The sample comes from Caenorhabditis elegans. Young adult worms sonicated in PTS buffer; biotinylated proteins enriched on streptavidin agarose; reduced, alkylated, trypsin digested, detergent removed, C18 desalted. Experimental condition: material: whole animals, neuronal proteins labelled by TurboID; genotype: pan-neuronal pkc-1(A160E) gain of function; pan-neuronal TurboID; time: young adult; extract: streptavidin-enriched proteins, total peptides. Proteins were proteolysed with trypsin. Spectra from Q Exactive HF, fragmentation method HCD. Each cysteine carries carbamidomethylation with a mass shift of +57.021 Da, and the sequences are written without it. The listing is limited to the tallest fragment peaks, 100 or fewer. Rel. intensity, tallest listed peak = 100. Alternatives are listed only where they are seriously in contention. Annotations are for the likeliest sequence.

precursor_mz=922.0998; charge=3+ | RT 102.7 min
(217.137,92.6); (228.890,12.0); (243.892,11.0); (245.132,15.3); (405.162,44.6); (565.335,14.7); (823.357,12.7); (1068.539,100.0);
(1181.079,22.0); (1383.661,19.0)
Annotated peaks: 565.335 (y5); 1068.539 (y9); 1383.661 (y12); 245.132 (b2); 405.162 (b3); 217.137 (a2)
Leading candidate: MICPVDESGKYTSEVPDYQGVYVK
Match confidence: 0.60